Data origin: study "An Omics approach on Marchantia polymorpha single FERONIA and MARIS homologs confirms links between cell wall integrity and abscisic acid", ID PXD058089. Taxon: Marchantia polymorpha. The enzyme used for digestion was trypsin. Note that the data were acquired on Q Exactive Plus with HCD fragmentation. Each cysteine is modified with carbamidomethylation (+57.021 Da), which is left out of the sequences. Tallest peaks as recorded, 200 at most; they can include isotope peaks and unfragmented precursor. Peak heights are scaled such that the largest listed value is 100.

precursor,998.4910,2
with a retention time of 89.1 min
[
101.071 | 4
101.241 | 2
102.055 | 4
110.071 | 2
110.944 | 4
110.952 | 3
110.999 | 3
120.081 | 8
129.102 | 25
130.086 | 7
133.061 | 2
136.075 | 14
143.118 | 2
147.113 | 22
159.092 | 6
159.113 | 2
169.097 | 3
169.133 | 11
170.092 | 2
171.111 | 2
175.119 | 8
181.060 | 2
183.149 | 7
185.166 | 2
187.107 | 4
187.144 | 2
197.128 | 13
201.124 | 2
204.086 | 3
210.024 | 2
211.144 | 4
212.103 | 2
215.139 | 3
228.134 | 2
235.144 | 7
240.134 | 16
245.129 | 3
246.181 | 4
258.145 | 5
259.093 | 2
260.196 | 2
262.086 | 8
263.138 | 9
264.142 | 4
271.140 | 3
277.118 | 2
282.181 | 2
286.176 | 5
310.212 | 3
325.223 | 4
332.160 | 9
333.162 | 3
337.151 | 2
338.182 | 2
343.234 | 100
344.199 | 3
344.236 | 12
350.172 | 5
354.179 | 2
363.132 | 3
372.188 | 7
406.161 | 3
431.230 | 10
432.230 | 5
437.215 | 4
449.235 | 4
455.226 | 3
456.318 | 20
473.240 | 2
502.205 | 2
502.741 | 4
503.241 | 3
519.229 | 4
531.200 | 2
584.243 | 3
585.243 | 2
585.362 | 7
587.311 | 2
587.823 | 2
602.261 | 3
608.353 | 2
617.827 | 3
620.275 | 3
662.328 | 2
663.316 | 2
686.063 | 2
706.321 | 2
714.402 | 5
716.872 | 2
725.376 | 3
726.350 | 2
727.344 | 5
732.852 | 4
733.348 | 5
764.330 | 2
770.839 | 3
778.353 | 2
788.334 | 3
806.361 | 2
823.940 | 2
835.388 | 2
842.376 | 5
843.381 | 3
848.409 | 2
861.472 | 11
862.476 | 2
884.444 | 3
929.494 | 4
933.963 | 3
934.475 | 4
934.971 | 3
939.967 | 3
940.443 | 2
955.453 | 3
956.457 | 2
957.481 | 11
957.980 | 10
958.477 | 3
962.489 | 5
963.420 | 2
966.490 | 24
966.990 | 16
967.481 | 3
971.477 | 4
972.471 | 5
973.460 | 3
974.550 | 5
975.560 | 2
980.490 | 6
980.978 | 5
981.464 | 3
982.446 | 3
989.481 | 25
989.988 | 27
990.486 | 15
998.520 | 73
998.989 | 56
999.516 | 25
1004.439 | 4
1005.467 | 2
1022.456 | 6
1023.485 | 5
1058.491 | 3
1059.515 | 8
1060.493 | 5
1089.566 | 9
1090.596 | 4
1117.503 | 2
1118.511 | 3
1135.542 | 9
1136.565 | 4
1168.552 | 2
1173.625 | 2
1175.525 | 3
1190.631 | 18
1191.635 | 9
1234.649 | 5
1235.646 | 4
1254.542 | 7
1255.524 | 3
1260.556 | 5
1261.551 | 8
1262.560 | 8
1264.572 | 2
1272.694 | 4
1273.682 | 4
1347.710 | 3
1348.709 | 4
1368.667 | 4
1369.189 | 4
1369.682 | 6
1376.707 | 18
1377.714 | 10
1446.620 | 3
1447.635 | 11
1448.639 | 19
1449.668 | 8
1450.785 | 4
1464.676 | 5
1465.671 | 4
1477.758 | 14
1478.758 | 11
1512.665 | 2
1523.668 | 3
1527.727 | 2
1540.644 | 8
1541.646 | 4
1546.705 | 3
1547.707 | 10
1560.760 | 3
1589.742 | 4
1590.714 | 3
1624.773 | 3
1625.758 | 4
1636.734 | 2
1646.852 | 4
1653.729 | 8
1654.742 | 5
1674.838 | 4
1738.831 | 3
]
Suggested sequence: EKNM(+15.99)TWTDIFEEIPVK
Confidence in the match: 99%
Elemental formula: C90H138N20O29S; Intensity explained: 47%; Backbone bonds with an ion: 14 of 15; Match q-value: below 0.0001; Precursor neutral mass: 1994.967 Da
Peaks accounted for: 102.055 = a1, 120.081 = immonium F, 129.102 = y1-H2O, 130.086 = y1-NH3, 147.113 = y1, 159.092 = immonium W, 169.133 = PV-CO internal, 183.149 = IP-CO internal, 197.128 = PV internal, 211.144 = IP internal, 240.134 = b2-H2O, 246.181 = y2, 258.145 = b2, 259.093 = EE internal, 262.086 = NM(+15.99) internal, 277.118 = FE internal, 310.212 = IPV internal, 325.223 = y3-H2O, 343.234 = y3, 344.236 = y3 M+1, 354.179 = b3-H2O, 363.132 = NM(+15.99)T internal, 372.188 = b3, 406.161 = FEE internal, 455.226 = b4-CH4SO, 456.318 = y4, 519.229 = b4, 585.362 = y5, 587.311 = y10-NH3^2, 602.261 = b5-H2O, 620.275 = b5, 706.321 = b11^2, 714.402 = y6, 770.839 = b12^2, 788.334 = b6-H2O, 861.472 = y7, 862.476 = y7 M+1, 933.963 = y15^2, 966.490 = precursor-CH4SO^2, 966.990 = precursor-CH4SO^2 M+1, 974.550 = y8, 975.560 = y8 M+1, 989.481 = precursor-H2O^2, 989.988 = precursor-H2O^2 M+1, 990.486 = precursor-H2O^2 M+2, 1117.503 = b9-H2O, 1118.511 = b9-H2O M+1, 1190.631 = y10, 1191.635 = y10 M+1, 1264.572 = b10-H2O, 1376.707 = y11, 1377.714 = y11 M+1, 1477.758 = y12, 1478.758 = y12 M+1, 1512.665 = a12, 1540.644 = b12, 1541.646 = b12 M+1, 1589.742 = b13-CH4SO, 1624.773 = y13, 1625.758 = a13, 1636.734 = b13-NH3, 1653.729 = b13, 1654.742 = b13 M+1, 1674.838 = y14-CH4SO, 1738.831 = y14